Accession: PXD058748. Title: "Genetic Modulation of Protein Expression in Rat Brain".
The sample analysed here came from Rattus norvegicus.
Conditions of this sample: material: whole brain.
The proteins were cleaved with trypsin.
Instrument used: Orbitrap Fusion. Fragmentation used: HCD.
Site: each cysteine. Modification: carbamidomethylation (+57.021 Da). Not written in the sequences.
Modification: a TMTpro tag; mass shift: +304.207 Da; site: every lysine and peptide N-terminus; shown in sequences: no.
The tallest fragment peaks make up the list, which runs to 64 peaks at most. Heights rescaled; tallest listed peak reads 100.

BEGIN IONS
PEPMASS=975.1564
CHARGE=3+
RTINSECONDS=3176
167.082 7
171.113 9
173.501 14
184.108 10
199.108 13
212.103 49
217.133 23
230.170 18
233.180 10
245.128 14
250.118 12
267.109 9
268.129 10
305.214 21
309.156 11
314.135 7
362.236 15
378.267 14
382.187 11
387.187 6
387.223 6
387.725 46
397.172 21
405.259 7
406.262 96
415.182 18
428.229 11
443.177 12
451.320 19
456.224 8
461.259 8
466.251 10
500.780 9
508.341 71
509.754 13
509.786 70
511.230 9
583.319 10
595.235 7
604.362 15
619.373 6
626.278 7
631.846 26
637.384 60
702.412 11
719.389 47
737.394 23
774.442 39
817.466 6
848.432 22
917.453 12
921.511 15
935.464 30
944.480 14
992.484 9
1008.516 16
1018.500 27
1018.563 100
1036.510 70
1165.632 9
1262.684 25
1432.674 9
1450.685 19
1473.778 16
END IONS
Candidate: TPTDESTPTSEPNPFPFHEGK (prob. 0.99)
Modifications: only the fixed ones
Chemical formula: C118[13C]14H197N27[15N]4O43
Theoretical neutral mass: 2922.4533 Da
Mass error: -2.0 ppm
Source protein: Ankyrin 3 (Ank3, A0ABK0M8U1)
Residues: 3525-3545
Species: Rattus norvegicus
Precursor neutral mass: 2922.447 Da
Residues whose order the peaks leave open: P2-T3, P8-E11, P12-N13
Peak annotations: 171.11: internal-PT-CO, 184.11: internal-PN-CO, 199.11: internal-PT, 212.10: internal-PN, 217.13: internal-PF-CO, 245.13: internal-PF, 267.11: internal-HE, 305.21: cleaved tag, 309.16: internal-PNP, 314.14: internal-PTD, 378.27: a1, 382.19: internal-PFH, 387.19: internal-STPT, 387.73: y4 2+, 406.26: b1, 415.18: internal-ESTP, 443.18: internal-PTDE, 451.32: y1, 456.22: internal-PNPF, 461.26: y5 2+, 500.78: y6-H2O 2+, 508.34: y2, 509.79: y6 2+, 511.23: internal-PFHE, 583.32: y7 2+, 604.36: b3, 619.37: y3-H2O, 626.28: internal-PTSEPN, 631.85: y8 2+, 637.38: y3, 719.39: b4, 737.39: y10 2+, 774.44: y4, 848.43: b5, 917.45: b6-H2O, 921.51: y5, 935.46: b6, 944.48: y14 2+, 1008.52: a7, 1018.50: b7-H2O, 1018.56: y6, 1036.51: b7, 1165.63: y7, 1262.68: y8, 1432.67: b11-H2O, 1450.69: b11, 1473.78: y10